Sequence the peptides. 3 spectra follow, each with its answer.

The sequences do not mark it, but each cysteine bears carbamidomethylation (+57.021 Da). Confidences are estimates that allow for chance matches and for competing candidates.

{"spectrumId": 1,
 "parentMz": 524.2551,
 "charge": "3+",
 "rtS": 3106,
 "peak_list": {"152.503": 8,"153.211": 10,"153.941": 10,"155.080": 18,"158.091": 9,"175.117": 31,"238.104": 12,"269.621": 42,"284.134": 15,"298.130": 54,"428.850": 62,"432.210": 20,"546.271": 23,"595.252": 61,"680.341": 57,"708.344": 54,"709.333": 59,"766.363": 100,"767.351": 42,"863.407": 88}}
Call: (ac)-SRDHGLPGYNAWR, confident, 99%
Matched intensity: 80%
Backbone bonds with an ion: 7 of 12
Precursor neutral mass: 1569.743 Da
Peaks accounted for: y1+ 175.117, y4+ 546.271, y5+ 709.333, y6+ 766.363, y7+ 863.407, y7++ 432.210, b4++ 269.621, b5+ 595.252, b5++ 298.130, b6+ 708.344, y1-NH3+ 158.091, a6+ 680.341, internal-PG 155.080

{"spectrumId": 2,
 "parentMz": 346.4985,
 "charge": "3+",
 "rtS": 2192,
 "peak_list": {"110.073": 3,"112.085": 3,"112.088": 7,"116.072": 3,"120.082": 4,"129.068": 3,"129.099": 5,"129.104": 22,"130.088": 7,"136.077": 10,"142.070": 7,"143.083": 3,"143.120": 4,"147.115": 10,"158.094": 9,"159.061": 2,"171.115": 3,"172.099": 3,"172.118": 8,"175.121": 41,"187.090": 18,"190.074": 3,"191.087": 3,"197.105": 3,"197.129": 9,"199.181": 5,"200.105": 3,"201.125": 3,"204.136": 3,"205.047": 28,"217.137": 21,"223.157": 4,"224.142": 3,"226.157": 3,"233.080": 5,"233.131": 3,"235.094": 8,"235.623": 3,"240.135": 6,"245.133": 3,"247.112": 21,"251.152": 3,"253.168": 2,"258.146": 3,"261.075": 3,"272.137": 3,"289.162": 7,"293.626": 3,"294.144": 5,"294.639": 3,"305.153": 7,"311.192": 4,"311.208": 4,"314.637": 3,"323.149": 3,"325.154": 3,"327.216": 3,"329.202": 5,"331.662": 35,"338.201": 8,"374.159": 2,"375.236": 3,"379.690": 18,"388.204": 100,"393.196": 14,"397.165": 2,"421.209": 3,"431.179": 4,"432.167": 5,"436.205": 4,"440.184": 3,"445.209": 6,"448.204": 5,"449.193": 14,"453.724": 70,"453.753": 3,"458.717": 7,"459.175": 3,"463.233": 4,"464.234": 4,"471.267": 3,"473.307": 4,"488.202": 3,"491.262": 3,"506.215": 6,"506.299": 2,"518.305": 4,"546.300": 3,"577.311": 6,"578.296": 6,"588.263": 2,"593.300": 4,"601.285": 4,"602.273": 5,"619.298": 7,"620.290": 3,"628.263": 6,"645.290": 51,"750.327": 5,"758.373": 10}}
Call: MMIGRCNR, confident, 99%
Matched intensity: 52%
Backbone bonds with an ion: 6 of 7
Precursor neutral mass: 1036.474 Da
Peaks accounted for: y1+ 175.121, y2+ 289.162, y3+ 449.193, y5++ 331.662, y6++ 388.204, y7++ 453.724, y1-NH3+ 158.094, y2-NH3+ 272.137, y3-NH3+ 432.167, y4-NH3+ 588.263, y4-NH3++ 294.639, y5-NH3+ 645.290, y5-NH3++ 323.149, y6-NH3+ 758.373, y6-NH3++ 379.690, y7-NH3++ 445.209, a2+ 235.094, internal-IG-CO 143.120, internal-IG 171.115, internal-MI-CO 217.137, internal-MI 245.133, internal-IGR 327.216, internal-GRC 374.159, internal-GRCN 488.202, immonium R-NH3 112.088

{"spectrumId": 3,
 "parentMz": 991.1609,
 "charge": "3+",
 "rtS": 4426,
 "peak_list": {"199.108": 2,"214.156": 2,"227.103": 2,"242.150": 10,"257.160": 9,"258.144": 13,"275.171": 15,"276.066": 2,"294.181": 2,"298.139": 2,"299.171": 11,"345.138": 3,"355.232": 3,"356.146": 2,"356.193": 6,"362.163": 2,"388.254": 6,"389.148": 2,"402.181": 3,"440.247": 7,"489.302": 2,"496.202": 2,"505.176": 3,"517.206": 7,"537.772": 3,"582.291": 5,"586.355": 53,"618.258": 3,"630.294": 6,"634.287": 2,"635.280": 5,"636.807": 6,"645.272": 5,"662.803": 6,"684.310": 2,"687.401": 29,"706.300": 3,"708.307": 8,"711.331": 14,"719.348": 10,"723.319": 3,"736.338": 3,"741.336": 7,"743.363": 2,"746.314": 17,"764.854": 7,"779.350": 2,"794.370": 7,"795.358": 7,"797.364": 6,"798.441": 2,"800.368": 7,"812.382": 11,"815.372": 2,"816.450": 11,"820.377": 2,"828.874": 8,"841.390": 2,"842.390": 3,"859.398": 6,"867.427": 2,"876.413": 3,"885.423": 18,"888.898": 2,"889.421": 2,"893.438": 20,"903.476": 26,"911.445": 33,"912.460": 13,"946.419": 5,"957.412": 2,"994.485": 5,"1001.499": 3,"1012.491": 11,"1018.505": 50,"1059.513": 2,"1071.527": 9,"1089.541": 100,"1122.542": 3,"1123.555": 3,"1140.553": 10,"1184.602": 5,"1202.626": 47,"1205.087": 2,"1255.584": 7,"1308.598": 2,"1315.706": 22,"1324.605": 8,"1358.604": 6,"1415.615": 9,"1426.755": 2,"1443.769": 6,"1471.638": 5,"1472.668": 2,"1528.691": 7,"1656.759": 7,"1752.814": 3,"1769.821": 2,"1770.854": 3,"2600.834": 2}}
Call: AVQGPEETVTQDCLQLIADSETPTIQK, confident, 99%
Matched intensity: 74%
Backbone bonds with an ion: 22 of 26
Precursor neutral mass: 2970.461 Da
Peaks accounted for: y2+ 275.171, y3+ 388.254, y4+ 489.302, y5+ 586.355, y6+ 687.401, y7+ 816.450, y8+ 903.476, y9+ 1018.505, y10+ 1089.541, y11+ 1202.626, y12+ 1315.706, y13+ 1443.769, b3+ 299.171, b4+ 356.193, b6+ 582.291, b7+ 711.331, b8+ 812.382, b9+ 911.445, b10+ 1012.491, b11+ 1140.553, b12+ 1255.584, b13+ 1415.615, b14+ 1528.691, b15+ 1656.759, b16+ 1769.821, y2-H2O+ 257.160, y2-NH3+ 258.144, y7-H2O+ 798.441, y10-H2O+ 1071.527, y11-H2O+ 1184.602, y13-NH3+ 1426.755, b8-H2O+ 794.370, b8-NH3+ 795.358, b9-H2O+ 893.438, b10-H2O+ 994.485, b11-H2O+ 1122.542, b16-NH3+ 1752.814, internal-TP 199.108, internal-LQ-CO 214.156, internal-PE 227.103, internal-LQ 242.150, internal-DC 276.066, internal-TQD 345.138, internal-LQL 355.232, internal-PEE 356.146, internal-DCL 389.148, internal-CLQ 402.181, internal-PTIQ 440.247, internal-QDCL 517.206, b11-H2O+ isotope 1123.555

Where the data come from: Sampled organism(s): Homo sapiens. The proteins were cleaved with trypsin. Precursor fragmentation: HCD.